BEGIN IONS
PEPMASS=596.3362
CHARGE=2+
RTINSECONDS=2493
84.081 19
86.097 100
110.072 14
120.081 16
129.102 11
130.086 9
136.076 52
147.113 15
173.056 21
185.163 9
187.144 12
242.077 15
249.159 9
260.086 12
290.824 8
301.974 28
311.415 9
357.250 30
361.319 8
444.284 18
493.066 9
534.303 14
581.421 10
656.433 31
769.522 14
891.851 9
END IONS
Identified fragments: 147.113 (y1 +K), 357.250 (y3 +PI), 444.284 (y4 +S), 656.433 (y6 +VL), 769.522 (y7 +I), 173.056 (b2 +DG), 260.086 (b3 +S), 129.102 (y1-H2O), 130.086 (y1-NH3), 242.077 (b3-H2O), 84.081 (imm K-NH3), 86.097 (imm L/I), 136.076 (imm Y)
Proposed sequence: DGSYIVLSPIK (confidence 99%)
PTMs: none; Molecular formula: C55H90N12O17; Theoretical neutral mass: 1190.6547 Da; Precursor mass error: +2.6 ppm; Matched intensity: 69%; Bond coverage: 7 of 10; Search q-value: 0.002; Residues the ladder does not order: D1-G2, V6-L7, P9-I10

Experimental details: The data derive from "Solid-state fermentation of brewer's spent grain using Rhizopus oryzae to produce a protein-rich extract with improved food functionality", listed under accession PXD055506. The study covers Hordeum vulgare and Rhizopus arrhizus. Sample conditions: treatment: solid-state fermentation with Rhizopus oryzae. enzyme=trypsin. Instrument: Q Exactive HF, HCD.